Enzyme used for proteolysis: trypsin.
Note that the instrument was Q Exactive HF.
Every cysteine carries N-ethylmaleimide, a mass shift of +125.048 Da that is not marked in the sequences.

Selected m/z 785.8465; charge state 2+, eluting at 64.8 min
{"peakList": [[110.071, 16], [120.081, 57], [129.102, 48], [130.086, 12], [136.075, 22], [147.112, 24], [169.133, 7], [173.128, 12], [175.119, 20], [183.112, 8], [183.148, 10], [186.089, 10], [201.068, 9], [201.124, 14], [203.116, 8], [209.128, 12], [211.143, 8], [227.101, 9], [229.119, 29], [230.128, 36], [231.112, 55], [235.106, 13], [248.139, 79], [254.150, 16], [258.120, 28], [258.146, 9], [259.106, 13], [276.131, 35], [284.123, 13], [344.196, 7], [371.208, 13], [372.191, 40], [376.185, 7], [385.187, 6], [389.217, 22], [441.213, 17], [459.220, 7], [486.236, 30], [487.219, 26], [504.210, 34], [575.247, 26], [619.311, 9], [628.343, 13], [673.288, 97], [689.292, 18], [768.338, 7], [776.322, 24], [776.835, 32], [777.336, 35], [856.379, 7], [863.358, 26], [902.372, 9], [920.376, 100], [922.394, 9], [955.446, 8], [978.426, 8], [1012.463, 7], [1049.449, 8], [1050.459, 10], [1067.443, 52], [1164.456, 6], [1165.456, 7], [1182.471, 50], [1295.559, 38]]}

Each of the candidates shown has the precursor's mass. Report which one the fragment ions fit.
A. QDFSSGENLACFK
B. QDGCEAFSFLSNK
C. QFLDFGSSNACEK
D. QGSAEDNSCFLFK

C

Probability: 99%
Explained peaks: {"y8": 920.38, "a2": 248.14, "Imm-F": 120.08, "y9": 1067.44, "y10": 1182.47, "y1-18": 129.10, "b3-17": 372.19, "prec-17^2": 777.34, "b2": 276.13, "y3": 504.21, "prec-18^2": 776.84, "b4-18": 486.24, "int. LD": 229.12, "b2-18": 258.12, "b4-17": 487.22, "y4": 575.25, "y7": 863.36, "y6": 776.32, "y1": 147.11, "b3": 389.22, "y5": 689.29, "int. LD-28": 201.12, "b2-17": 259.11, "b3-18": 371.21, "y1-17": 130.09, "b10-17": 1050.46, "int. NA": 186.09, "y8-18": 902.37, "y2-18": 258.15, "b9-18": 978.43, "int. FLD": 376.19, "y10-18+i": 1165.46, "y10-18": 1164.46}